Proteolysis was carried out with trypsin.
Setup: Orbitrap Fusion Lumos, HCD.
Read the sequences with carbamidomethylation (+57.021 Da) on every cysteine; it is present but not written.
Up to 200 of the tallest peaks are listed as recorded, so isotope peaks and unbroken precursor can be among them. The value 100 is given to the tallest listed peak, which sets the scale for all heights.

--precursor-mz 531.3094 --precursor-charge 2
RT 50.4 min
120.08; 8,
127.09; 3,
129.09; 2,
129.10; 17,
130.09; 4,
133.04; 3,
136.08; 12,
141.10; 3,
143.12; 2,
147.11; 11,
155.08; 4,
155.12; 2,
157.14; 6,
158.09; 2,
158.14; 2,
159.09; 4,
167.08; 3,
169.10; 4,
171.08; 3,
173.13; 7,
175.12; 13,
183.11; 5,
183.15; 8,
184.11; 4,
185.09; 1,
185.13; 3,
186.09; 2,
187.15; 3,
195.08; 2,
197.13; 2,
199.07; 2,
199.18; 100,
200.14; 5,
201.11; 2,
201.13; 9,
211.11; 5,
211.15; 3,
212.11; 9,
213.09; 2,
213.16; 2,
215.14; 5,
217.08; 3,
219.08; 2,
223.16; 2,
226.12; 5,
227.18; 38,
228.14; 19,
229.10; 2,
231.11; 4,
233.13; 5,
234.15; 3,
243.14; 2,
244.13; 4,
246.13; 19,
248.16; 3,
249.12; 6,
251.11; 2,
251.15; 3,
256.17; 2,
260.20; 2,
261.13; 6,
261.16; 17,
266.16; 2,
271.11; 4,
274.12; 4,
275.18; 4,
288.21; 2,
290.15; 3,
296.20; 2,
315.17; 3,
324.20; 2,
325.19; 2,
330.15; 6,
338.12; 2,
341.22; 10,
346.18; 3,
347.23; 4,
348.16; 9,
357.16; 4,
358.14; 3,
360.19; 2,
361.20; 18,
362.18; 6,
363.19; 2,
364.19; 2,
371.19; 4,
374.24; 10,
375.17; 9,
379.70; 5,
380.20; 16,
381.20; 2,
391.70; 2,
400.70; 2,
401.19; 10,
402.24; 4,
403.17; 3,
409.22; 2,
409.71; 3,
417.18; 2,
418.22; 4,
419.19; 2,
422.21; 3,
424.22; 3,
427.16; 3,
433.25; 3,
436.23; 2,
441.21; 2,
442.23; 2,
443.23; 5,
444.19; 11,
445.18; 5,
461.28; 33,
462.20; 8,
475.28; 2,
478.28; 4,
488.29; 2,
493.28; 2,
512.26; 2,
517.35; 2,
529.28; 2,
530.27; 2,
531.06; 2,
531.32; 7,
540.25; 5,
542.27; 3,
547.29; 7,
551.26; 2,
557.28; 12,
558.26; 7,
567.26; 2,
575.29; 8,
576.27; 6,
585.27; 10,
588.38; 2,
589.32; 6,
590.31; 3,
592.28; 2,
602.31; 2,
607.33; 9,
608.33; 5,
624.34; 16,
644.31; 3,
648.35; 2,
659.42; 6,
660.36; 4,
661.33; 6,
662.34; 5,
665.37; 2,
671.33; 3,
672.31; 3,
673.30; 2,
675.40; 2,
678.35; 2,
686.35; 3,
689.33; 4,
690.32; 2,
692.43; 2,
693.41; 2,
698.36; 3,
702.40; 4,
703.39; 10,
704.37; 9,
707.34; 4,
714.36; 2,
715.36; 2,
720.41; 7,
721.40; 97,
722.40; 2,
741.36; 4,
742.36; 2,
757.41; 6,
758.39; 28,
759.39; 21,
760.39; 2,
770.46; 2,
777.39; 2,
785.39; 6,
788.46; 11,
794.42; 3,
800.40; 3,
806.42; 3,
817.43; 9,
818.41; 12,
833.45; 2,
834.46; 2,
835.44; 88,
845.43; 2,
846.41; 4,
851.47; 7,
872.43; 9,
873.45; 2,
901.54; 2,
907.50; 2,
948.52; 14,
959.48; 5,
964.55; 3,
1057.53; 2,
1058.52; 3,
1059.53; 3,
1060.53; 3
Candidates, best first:
  IINPYSLNK, high
Modifications: none; Share of listed intensity explained: 51%; Precursor neutral mass: 1060.604 Da
Ion assignments: 147.11 -> y1; 261.16 -> y2; 374.24 -> y3; 461.28 -> y4; 624.34 -> y5; 721.40 -> y6; 361.20 -> y6^2; 835.44 -> y7; 418.22 -> y7^2; 948.52 -> y8; 227.18 -> b2; 341.22 -> b3; 129.10 -> y1-H2O; 130.09 -> y1-NH3; 244.13 -> y2-NH3; 704.37 -> y6-NH3; 817.43 -> y7-H2O; 818.41 -> y7-NH3; 409.22 -> y7-H2O^2; 409.71 -> y7-NH3^2; 324.20 -> b3-NH3; 199.18 -> a2; 173.13 -> internal SL-CO; 183.11 -> internal SL-H2O; 184.11 -> internal NP-CO; 200.14 -> internal IN-CO; 201.13 -> internal SL; 212.11 -> internal NP; 228.14 -> internal IN; 233.13 -> internal PY-CO; 251.11 -> internal YS; 261.13 -> internal PY; 315.17 -> internal SLN; 325.19 -> internal INP; 330.15 -> internal PYS-H2O; 346.18 -> internal YSL-H2O; 348.16 -> internal PYS; 364.19 -> internal YSL; 375.17 -> internal NPY; 462.20 -> internal NPYS; 575.29 -> internal PYSLN; 136.08 -> immonium Y; 722.40 -> y6 iso1